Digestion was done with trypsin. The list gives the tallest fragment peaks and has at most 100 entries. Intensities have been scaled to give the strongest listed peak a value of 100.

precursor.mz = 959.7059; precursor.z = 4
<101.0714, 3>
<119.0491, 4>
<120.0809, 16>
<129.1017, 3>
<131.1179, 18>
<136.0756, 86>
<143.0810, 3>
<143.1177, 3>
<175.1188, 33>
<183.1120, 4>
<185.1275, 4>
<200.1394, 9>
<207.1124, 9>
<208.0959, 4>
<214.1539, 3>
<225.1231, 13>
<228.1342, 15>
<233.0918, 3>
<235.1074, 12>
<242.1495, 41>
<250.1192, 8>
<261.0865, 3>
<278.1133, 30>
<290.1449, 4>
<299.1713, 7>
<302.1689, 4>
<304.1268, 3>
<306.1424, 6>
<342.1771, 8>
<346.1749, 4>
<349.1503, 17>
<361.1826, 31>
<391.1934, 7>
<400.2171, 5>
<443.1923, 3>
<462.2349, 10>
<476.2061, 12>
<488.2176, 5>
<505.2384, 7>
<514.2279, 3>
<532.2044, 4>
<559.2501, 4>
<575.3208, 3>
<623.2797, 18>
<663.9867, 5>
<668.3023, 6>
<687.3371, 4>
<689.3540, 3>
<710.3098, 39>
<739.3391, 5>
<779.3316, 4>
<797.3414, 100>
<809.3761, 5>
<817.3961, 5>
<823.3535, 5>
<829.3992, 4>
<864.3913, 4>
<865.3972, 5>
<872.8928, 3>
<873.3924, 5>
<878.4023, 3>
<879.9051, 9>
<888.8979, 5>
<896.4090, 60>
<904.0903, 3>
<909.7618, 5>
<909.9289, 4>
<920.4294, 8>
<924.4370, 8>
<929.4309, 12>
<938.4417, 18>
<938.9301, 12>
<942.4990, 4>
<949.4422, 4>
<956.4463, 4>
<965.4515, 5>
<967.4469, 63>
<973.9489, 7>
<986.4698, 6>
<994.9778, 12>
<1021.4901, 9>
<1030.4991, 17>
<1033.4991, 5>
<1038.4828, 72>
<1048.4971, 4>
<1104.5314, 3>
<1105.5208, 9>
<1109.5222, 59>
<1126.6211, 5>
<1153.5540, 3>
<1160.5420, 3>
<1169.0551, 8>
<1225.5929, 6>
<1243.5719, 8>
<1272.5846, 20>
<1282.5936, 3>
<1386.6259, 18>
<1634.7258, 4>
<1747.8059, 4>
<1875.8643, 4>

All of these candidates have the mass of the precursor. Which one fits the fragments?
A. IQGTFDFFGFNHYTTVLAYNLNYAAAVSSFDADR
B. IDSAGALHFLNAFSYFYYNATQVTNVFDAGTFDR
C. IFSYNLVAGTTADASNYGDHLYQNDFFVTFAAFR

Which one? A, IQGTFDFFGFNHYTTVLAYNLNYAAAVSSFDADR. Ion matches (b and y): 27 for A, 3 for B and 2 for C.

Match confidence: 99%
Explained peaks: y7 at 797.3414, immonium Y at 136.0756, y10 at 1038.4828, y9 at 967.4469, y8 at 896.4090, y11 at 1109.5222, b2 at 242.1495, y6 at 710.3098, y1 at 175.1188, y3 at 361.1826, YN internal at 278.1133, y12 at 1272.5846, y5 at 623.2797, y13 at 1386.6259, b16²⁺ at 938.4417, b18²⁺ at 1030.4991, AYN internal at 349.1503, immonium F at 120.0809, NL internal at 228.1342, b2-NH3 at 225.1231, AY internal at 235.1074, b17²⁺ at 994.9778, b16-H2O²⁺ at 929.4309, y4 at 476.2061, LAYN internal at 462.2349, b15-H2O²⁺ at 879.9051, NL-CO internal at 200.1394, b18-H2O²⁺ at 1021.4901, AY-CO internal at 207.1124, YN-CO internal at 250.1192, b20²⁺ at 1169.0551, y17²⁺ at 924.4370, NLN internal at 342.1771, YNLN internal at 505.2384, b3 at 299.1713, GTF internal at 306.1424, b17-NH3²⁺ at 986.4698, b21²⁺ at 1225.5929, b7 at 809.3761, b4 at 400.2171, b15²⁺ at 888.8979, LA internal at 185.1275, y7-H2O at 779.3316, y2 at 290.1449, TTV internal at 302.1689, b8 at 956.4463, b16 at 1875.8643, y9-H2O at 949.4422, immonium Q at 101.0714, b10 at 1160.5420, AA internal at 143.0810, a2 at 214.1539, y8-H2O at 878.4023